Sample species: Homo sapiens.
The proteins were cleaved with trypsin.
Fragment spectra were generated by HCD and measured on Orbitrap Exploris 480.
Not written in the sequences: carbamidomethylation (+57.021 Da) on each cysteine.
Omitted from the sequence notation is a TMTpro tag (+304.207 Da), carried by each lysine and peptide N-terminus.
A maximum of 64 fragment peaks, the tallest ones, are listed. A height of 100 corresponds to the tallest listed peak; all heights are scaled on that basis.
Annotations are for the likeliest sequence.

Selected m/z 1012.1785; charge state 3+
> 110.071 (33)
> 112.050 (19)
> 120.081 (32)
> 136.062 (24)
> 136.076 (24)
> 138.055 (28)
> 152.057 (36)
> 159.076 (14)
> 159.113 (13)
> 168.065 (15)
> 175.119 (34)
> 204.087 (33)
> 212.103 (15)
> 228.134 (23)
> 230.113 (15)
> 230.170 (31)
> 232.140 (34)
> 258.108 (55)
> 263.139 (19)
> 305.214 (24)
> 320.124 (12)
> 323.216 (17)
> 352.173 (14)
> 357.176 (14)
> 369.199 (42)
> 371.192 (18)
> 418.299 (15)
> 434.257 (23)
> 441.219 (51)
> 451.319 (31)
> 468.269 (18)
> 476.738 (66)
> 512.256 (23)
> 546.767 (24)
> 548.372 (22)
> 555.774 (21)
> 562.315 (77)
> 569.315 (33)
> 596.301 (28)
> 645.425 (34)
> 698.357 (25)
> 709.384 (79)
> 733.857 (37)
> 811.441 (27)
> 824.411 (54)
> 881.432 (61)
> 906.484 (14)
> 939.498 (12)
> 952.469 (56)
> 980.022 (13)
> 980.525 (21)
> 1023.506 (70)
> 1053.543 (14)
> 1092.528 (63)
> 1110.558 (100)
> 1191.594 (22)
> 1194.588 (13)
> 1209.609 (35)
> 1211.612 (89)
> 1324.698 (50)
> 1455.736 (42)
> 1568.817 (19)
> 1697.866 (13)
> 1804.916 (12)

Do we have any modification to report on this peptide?
No modifications to list.

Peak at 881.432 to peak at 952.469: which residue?
The two peaks differ by 71.037; this matches alanine (A), residue mass 71.037.

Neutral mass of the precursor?
The neutral mass is 3033.514 Da, from (m/z − 1.00728) × 3.

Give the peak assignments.
175.119 is y1, 232.140 is y2, 369.199 is y3, 468.269 is y4, 569.315 is y5, 698.357 is y6, 811.441 is y7, 939.498 is y8, 1053.543 is y9, 1211.612 is y11, 1324.698 is y12, 1455.736 is y13, 1568.817 is y14, 1697.866 is y15, 434.257 is b1, 562.315 is b3, 709.384 is b4, 824.411 is b5, 881.432 is b6, 952.469 is b7, 1023.506 is b8, 1209.609 is b10, 352.173 is y3-NH3, 1194.588 is y11-NH3, 1092.528 is b9-H2O, 1191.594 is b10-H2O, 159.076 is internal-AS, 212.103 is internal-AAS-H2O, 228.134 is internal-VQ, 230.113 is internal-AAS, 258.108 is internal-QE, 320.124 is internal-FDG, 357.176 is internal-VQE, 371.192 is internal-QEL, 110.071 is Imm-H, 120.081 is Imm-F, 305.214 is intact tag

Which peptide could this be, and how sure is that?
* EGAFDGAASVQELMLTGNQLETVHGR: 99%